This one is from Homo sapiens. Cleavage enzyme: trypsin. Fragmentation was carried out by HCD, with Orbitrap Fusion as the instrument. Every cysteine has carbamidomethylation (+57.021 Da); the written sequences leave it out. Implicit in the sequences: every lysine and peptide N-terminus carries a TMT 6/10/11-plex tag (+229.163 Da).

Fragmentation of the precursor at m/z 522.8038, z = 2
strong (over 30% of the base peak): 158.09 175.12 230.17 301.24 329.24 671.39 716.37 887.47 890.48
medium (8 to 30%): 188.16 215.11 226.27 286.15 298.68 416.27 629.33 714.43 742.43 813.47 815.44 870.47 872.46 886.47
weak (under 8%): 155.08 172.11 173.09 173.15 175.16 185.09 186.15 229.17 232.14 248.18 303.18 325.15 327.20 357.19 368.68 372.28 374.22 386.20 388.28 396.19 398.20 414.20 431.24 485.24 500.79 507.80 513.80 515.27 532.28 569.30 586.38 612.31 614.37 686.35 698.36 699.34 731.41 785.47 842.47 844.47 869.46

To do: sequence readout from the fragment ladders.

The precursor has m/z 522.8038 and charge 2+, which gives a neutral mass of 1043.593 Da.

y-ion series, C-terminus onward, starting at 19.018 (water plus a proton):
y1 175.12: +156.10 = R
y2 232.14: +57.02 = G
y3 303.18: +71.04 = A
y4 374.22: +71.04 = A
y5 431.24: +57.02 = G
y6 532.28: +101.04 = T
y7 629.33: +97.05 = P
y8 716.37: +87.04 = S
From: last y ion; to: whole peptide (MH+); difference: 328.23 = V with the terminal +229.16

We read the b series from the N-terminus, starting from a proton (1.007):
b1 329.24: +328.23 = V with the terminal +229.16
b2 416.27: +87.03 = S
b4 614.37: +198.10 = a gap that could be P + T
b5 671.39: +57.02 = G
b6 742.43: +71.04 = A
b7 813.47: +71.04 = A
Step from the last b ion to MH+ less water: 213.12 = a gap that could be G + R, or N + V

The matched peptide reads VSPTGAAGR and has a calculated mass of 1043.593 Da.

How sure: 99%
Matched peaks: 158.09 -> y1-NH3+ | 175.12 -> y1+ | 185.09 -> int SP | 215.11 -> y2-NH3+ | 230.17 -> cleaved tag | 232.14 -> y2+ | 286.15 -> y3-NH3+ | 301.24 -> a1+ | 303.18 -> y3+ | 329.24 -> b1+ | 357.19 -> y4-NH3+ | 374.22 -> y4+ | 388.28 -> a2+ | 398.20 -> int PTGAA | 414.20 -> y5-NH3+ | 416.27 -> b2+ | 431.24 -> y5+ | 513.80 -> prec-H2O++ | 532.28 -> y6+ | 586.38 -> a4+ | 612.31 -> y7-NH3+ | 614.37 -> b4+ | 629.33 -> y7+ | 671.39 -> b5+ | 698.36 -> y8-H2O+ | 699.34 -> y8-NH3+ | 714.43 -> a6+ | 716.37 -> y8+ | 742.43 -> b6+ | 785.47 -> a7+ | 813.47 -> b7+